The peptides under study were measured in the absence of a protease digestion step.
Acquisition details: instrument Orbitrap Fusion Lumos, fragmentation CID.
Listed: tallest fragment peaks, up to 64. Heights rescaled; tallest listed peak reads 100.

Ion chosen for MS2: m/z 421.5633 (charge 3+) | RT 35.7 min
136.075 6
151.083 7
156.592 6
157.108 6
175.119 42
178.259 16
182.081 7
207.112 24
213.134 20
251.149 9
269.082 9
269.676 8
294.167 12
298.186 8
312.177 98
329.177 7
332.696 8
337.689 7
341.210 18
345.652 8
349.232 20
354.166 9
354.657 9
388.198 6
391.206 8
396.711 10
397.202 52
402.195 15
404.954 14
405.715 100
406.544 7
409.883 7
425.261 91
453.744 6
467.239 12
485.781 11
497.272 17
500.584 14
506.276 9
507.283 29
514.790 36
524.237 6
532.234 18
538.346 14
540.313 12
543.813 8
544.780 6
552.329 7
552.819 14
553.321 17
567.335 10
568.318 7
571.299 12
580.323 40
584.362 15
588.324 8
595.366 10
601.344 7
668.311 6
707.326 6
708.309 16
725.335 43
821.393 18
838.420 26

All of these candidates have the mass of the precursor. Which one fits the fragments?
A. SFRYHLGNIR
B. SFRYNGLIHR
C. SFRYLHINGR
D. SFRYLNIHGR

Candidate B. Match counts for b and y ions: 5 for A, 16 for B, 5 for C and 5 for D.

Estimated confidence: secure, 99%
Identified fragments:
312.177 y_2
425.261 y_3
725.335 b_6
175.119 y_1
514.790 y_8^2
838.420 b_7
207.112 a_2
213.134 y_3^2
821.393 b_7-NH3
708.309 b_6-NH3
538.346 y_4
467.239 internal FRY
294.167 y_2-H2O
595.366 y_5
251.149 internal IH
354.657 b_6-NH3^2
506.276 y_8-NH3^2
354.166 b_6-H2O^2
269.676 y_4^2
391.206 b_3
298.186 y_5^2
588.324 y_9^2
136.075 imm(Y)
668.311 b_5
707.326 b_6-H2O
544.780 b_9^2
157.108 y_1-H2O
156.592 y_2^2